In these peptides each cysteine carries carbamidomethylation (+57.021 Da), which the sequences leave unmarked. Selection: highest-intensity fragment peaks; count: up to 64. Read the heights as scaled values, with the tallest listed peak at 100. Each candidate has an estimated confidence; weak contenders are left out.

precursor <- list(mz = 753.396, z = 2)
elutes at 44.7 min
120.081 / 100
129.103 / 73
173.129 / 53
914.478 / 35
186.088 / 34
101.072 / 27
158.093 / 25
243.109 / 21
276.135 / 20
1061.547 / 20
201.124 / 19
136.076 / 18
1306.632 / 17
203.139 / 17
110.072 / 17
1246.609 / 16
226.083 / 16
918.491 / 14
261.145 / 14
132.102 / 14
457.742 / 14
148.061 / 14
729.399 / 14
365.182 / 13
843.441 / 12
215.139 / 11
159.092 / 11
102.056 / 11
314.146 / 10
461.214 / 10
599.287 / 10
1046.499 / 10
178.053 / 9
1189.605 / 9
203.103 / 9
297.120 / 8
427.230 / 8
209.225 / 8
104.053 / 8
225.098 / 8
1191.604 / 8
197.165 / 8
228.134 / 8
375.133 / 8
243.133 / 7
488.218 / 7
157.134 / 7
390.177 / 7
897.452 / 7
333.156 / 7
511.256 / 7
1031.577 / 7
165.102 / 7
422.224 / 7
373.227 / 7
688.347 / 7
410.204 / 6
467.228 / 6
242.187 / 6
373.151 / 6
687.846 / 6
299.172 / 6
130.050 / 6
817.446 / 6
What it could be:
  KIMENINAFQNAI [confident, 99%]
Mods: none
Calculated mass: 1504.7708 Da
Bonds covered: 9 of 12
Order not fixed by the main ion series: K1-I2, E4-I6
Assigned peaks: 132.102 -> y(1); 203.139 -> y(2); 242.187 -> b(2); 373.227 -> b(3); 729.399 -> b(6); 843.441 -> b(7); 422.224 -> b(7)(2+); 914.478 -> b(8); 457.742 -> b(8)(2+); 1061.547 -> b(9); 1189.605 -> b(10); 687.846 -> b(12)(2+); 299.172 -> y(3)-H2O; 427.230 -> y(4)-H2O; 599.287 -> b(5)-NH3; 897.452 -> b(8)-NH3; 314.146 -> int(QNA); 333.156 -> int(NAF); 375.133 -> int(MEN); 390.177 -> int(FQN); 461.214 -> int(NAFQ); 488.218 -> int(IMEN); 101.072 -> immonium Q; 102.056 -> immonium E; 104.053 -> immonium M; 120.081 -> immonium F; 688.347 -> b(12)(2+) iso1

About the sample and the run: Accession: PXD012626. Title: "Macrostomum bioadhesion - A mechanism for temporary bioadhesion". Sample from Macrostomum lignano. Sample conditions: strain: DV1; material: tail tissue; extract: deglycosylated. The proteins underwent Lys-N digestion. Which instrument and fragmentation? Q Exactive and HCD.